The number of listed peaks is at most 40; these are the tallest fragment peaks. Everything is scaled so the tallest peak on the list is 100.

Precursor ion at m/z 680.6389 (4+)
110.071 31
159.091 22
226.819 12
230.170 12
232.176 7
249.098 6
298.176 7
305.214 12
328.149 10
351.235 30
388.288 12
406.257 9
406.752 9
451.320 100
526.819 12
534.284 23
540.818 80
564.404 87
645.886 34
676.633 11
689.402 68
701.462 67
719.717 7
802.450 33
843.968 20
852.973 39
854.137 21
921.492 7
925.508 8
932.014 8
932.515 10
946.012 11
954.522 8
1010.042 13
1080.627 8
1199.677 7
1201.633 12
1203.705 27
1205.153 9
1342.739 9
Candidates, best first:
1) [TMTpro]-NDNK[TMTpro]PLSPETWQHLK[TMTpro] 0.99
Chemical formula: C104[13C]21H198N26[15N]6O34 | Monoisotopic mass: 2718.5275 Da | Bonds covered: 10 of 14 | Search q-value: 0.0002 | Precursor neutral mass: 2718.526 Da
Explained peaks:
110.071	H immonium
159.091	W immonium
298.176	PLS internal
305.214	whole tag
328.149	PET internal
351.235	y3^2
406.752	y4-NH3^2
451.320	y1
534.284	b2
540.818	b4^2
564.404	y2
645.886	b6^2
689.402	b7^2
701.462	y3
802.450	b9^2
843.968	b10-H2O^2
852.973	b10^2
946.012	b11^2
1010.042	b12^2
1080.627	b4
1342.739	y8

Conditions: Peptides were generated by digestion with trypsin. Measured on Orbitrap Fusion Lumos.